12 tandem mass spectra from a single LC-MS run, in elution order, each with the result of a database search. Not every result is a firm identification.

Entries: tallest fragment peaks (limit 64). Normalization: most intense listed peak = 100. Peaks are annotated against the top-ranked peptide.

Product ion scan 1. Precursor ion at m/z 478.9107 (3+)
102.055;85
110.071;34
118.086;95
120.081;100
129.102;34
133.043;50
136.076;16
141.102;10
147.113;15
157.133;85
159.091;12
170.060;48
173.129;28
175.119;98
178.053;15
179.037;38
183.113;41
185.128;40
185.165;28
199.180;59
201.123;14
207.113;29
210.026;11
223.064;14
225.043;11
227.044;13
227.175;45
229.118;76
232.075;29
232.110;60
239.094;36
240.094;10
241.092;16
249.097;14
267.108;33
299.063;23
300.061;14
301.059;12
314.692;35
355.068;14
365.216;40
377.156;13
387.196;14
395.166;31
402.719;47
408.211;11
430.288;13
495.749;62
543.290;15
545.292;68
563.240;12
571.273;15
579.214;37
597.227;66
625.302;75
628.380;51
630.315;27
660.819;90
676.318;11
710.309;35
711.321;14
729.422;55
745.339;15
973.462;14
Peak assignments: 175.12 -> y1 +R, 430.29 -> y3 +RV, 402.72 -> y7 2+, 495.75 -> y9 2+ +GE, 625.30 -> y11 2+ +C(cam)V, 660.82 -> y12 2+ +A, 185.13 -> b2 +IA, 973.46 -> y9-NH3, 157.13 -> a2, 102.06 -> immonium E, 133.04 -> immonium C(cam)
Suggested sequence: IAC(cam)VGESTADRVR as its M+1 isotope
Confidence: very strong

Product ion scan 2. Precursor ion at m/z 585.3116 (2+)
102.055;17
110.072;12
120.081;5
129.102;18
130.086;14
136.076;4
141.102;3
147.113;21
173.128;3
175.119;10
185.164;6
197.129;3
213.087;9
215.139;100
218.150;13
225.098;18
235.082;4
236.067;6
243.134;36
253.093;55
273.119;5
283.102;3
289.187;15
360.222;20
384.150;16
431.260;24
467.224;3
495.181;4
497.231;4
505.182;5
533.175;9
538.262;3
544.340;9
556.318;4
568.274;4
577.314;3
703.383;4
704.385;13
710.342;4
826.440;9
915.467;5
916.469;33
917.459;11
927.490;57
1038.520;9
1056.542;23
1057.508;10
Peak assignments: 147.11 -> y1 +K, 218.15 -> y2 +A, 289.19 -> y3 +A, 360.22 -> y4 +A, 431.26 -> y5 +A, 544.34 -> y6 +L, 826.44 -> y9 +NGQ(-nh3), 927.49 -> y10 +T, 243.13 -> b2 +IE, 129.10 -> y1-H2O, 130.09 -> y1-NH3, 1038.52 -> y11-H2O, 497.23 -> b5-H2O, 215.14 -> a2, 273.12 -> int(TNG), 283.10 -> int(NGQ(-nh3)), 384.15 -> int(TNGQ(-nh3)), 102.06 -> immonium E
Suggested sequence: IETNGQ(-nh3)LAAAAK
Confidence: weak
Alternative assignments: IETN(-nh3)GQLAAAAK, very weak
Too few site-determining ions to place the modification firmly.

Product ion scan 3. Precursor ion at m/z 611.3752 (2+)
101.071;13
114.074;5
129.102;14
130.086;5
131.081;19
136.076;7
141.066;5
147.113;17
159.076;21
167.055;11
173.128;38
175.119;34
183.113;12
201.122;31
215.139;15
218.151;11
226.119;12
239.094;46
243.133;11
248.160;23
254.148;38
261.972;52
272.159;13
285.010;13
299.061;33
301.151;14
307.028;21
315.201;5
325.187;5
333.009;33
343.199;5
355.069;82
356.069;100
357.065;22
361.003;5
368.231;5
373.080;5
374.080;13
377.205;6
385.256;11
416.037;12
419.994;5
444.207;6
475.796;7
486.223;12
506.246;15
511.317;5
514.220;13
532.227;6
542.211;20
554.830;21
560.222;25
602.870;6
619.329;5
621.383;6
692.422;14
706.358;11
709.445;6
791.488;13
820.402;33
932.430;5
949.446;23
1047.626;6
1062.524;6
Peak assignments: 175.12 -> y1 +R, 385.26 -> y3 +PI, 709.45 -> y6 +APR, 475.80 -> y9 2+ +AAV, 511.32 -> y10 2+ +A, 554.83 -> y11 2+ +S, 201.12 -> b2 +IS, 272.16 -> b3 +A, 343.20 -> b4 +A, 1047.63 -> b11, 368.23 -> y3-NH3, 621.38 -> y5-NH3, 692.42 -> y6-NH3, 791.49 -> y7-NH3, 183.11 -> b2-H2O, 254.15 -> b3-H2O, 325.19 -> b4-H2O, 173.13 -> a2, 315.20 -> a4, 301.15 -> int(SAAA)
Suggested sequence: ISAAAVAPRPIR
Confidence: very strong

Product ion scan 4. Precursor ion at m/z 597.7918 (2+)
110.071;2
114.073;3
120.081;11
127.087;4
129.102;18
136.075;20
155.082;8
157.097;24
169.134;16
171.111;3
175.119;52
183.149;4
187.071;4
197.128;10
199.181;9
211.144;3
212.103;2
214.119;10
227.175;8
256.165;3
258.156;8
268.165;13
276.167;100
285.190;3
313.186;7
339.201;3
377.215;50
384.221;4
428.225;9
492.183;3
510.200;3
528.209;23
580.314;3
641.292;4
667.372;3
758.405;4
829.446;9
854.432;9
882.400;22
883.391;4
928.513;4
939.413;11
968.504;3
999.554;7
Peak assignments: 175.12 -> y1 +R, 276.17 -> y2 +T, 377.22 -> y3 +T, 528.21 -> y4 +C(triox), 641.29 -> y5 +I, 882.40 -> y8 +PGS, 939.41 -> y9 +G, 157.10 -> b2 +VG, 256.17 -> b3 +V, 313.19 -> b4 +G, 667.37 -> b8, 258.16 -> y2-H2O, 510.20 -> y4-H2O, 129.10 -> a2, 285.19 -> a4, 127.09 -> int(GP-CO), 155.08 -> int(GP), 212.10 -> int(GPG), 214.12 -> int(GVG)
Suggested sequence: VGVGPGSIC(triox)TTR
Confidence: strong

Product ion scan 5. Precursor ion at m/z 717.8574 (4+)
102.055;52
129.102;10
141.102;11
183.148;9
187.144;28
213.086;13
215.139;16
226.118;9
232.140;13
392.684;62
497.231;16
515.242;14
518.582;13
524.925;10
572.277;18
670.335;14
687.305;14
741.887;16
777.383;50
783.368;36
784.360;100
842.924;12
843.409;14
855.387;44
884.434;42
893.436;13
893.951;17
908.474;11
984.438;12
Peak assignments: 572.28 -> y4, 687.31 -> y5 +N(deam), 784.36 -> y6 +P, 392.68 -> y6 2+, 855.39 -> y7 +A, 984.44 -> y8 +E, 215.14 -> b2 +IT, 741.89 -> b14 2+, 842.92 -> b16 2+ +AM, 893.44 -> b17 2+ +T, 884.43 -> b17-H2O 2+, 187.14 -> a2, 213.09 -> int(PN(deam)), 226.12 -> int(PAG), 102.06 -> immonium E
Suggested sequence: ITPAGLKESHPHDVAMTVEAPN(deam)YYAR
Confidence: strong

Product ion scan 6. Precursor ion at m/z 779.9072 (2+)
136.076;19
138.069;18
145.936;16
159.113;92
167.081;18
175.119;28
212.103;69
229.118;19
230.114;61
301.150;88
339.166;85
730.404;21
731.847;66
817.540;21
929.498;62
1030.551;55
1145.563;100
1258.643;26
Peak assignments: 175.12 -> y1 +R, 730.40 -> y6, 929.50 -> y9 +GAA, 1030.55 -> y10 +T, 1145.56 -> y11 +D, 1258.64 -> y12 +I, 230.11 -> b3 +ASA, 301.15 -> b4 +A, 212.10 -> b3-H2O, 229.12 -> int(ID)
Suggested sequence: ASAAIDTGAAEQ(deam)LLAR
Confidence: strong

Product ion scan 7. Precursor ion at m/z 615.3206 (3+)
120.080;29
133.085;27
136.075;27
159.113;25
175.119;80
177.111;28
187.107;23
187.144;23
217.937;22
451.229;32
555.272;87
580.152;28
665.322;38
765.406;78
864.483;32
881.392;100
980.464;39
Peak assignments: 175.12 -> y1 +R, 451.23 -> y3 +FE, 665.32 -> y5 +VN(deam), 881.39 -> y7 +SE, 980.46 -> y8 +V, 555.27 -> b5, 765.41 -> b7 +PL, 864.48 -> b8 +V, 159.11 -> int(VS-CO), 187.11 -> int(VS), 120.08 -> immonium F
Suggested sequence: KDPDVPLVVSEVN(deam)FER
Confidence: strong

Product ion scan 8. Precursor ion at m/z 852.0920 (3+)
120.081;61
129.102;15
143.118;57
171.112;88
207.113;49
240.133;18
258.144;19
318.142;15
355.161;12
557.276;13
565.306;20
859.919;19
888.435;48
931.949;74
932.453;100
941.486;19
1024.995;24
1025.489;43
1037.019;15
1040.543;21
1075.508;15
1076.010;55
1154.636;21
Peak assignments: 565.31 -> y5, 941.49 -> y8 +NYV, 1040.54 -> y9 +V, 859.92 -> y15 2+, 888.44 -> y16 2+ +G, 931.95 -> y17 2+ +S, 1025.00 -> y19 2+ +SV, 1075.51 -> y20 2+ +T, 171.11 -> b2 +VA, 258.14 -> b3 +S, 240.13 -> b3-H2O, 143.12 -> a2, 120.08 -> immonium F, 932.45 -> y17 2+ 13C, 1025.49 -> y19 2+ 13C
Suggested sequence: VASFTSVSGPSQ(deam)DHLVNYVYGGLR
Confidence: moderate

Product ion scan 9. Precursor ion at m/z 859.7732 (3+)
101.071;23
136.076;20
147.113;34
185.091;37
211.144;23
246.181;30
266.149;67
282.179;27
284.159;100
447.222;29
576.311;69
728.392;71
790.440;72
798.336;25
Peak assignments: 147.11 -> y1 +K, 246.18 -> y2 +V, 576.31 -> y5 +GC(cam)L, 790.44 -> y7 +TL, 185.09 -> b2 +PS, 284.16 -> b3 +V, 447.22 -> b4 +Y, 728.39 -> b7 +PLA, 266.15 -> b3-H2O, 211.14 -> int(PL), 282.18 -> int(PLA), 101.07 -> immonium Q, 136.08 -> immonium Y
Suggested sequence: PSVYPLAPGSAAQTNSM(ox)VTLGC(cam)LVK
Confidence: moderate
Alternative assignments: PSVYPLAP(ox)GSAAQTNSMVTLGC(cam)LVK, very weak
Too few site-determining ions to place the modification firmly.

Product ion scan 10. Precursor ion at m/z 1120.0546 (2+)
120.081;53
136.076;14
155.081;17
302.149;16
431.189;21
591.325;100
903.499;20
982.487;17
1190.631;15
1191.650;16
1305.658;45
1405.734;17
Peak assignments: 591.33 -> y5, 903.50 -> y9, 1190.63 -> y12 +TSV, 1305.66 -> y13 +D, 982.49 -> y19 2+, 155.08 -> int(PG), 302.15 -> int(PGF), 431.19 -> int(PGFE), 120.08 -> immonium F, 136.08 -> immonium Y
Suggested sequence: FQPGFEQ(deam)VDTSVAAAVPVYGR
Confidence: weak
Alternative assignments: FQ(deam)PGFEQVDTSVAAAVPVYGR, very weak

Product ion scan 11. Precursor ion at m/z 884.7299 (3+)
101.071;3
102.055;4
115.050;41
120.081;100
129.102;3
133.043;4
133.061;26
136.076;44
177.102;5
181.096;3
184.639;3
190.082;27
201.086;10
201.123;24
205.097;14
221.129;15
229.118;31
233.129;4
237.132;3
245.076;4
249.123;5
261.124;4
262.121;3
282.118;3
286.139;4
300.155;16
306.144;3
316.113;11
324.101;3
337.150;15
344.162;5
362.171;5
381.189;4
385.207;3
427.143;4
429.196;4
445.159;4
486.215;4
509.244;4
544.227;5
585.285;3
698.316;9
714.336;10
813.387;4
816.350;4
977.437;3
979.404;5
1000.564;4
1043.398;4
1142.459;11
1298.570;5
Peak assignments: 133.06 -> y2 +GG, 190.08 -> y3 +G, 337.15 -> y4 +F, 698.32 -> y7 +PYT, 229.12 -> b2 +VE, 300.16 -> b3 +A, 429.20 -> b4 +E, 544.23 -> b5 +D, 714.34 -> b7 +LG, 813.39 -> b8 +V, 115.05 -> y2-H2O, 201.12 -> a2, 177.10 -> int(FG-CO), 201.09 -> int(EA), 205.10 -> int(FG), 221.13 -> int(TF-CO), 233.13 -> int(PY-CO), 237.13 -> int(HV), 245.08 -> int(ED), 249.12 -> int(TF), 261.12 -> int(PY), 262.12 -> int(FGG), 282.12 -> int(GSH), 286.14 -> int(DLG), 306.14 -> int(TFG), 316.11 -> int(AED), 324.10 -> int(YC(cam)), 344.16 -> int(PYT-H2O), 362.17 -> int(PYT), 381.19 -> int(GSHV), 385.21 -> int(DLGV), 445.16 -> int(EAED), 101.07 -> immonium Q, 102.06 -> immonium E, 120.08 -> immonium F, 133.04 -> immonium C(cam), 136.08 -> immonium Y
Suggested sequence: VEAEDLGVYYC(cam)FQGSHVPYTFGGG
Confidence: strong

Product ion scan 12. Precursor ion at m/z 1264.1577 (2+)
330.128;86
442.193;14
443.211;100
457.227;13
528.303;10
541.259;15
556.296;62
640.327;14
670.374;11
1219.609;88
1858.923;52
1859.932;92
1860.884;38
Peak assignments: 1219.61 -> y12, 1858.92 -> y19, 330.13 -> b3 +DDV, 443.21 -> b4 +L, 556.30 -> b5 +L, 528.30 -> a5, 442.19 -> int(PAASD), 541.26 -> int(PAASDV), 1859.93 -> y19 13C
Suggested sequence: DDVLLLPAASDVVPATADTSSQLTK
Confidence: weak

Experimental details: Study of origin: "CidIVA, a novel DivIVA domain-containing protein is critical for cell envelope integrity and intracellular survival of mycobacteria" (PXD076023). The study examines the function of DivIVA-domain proteins of Mycobacterium smegmatis, here the interaction partners of Msm5083 in lipid biogenesis. Anti-FLAG immunoprecipitates from a strain expressing 3XFLAG-tagged Msm5083 and from a control strain carrying the empty 3XFLAG vector, both grown 12 h, were compared in four biological replicates each. Experimental condition: organism: Mycobacterium smegmatis; material: cell lysate immunoprecipitate; treatment: anti-FLAG pull-down; time: 12 h growth. Proteolytic enzyme: trypsin. Spectra were acquired by HCD fragmentation; the instrument was orbitrap.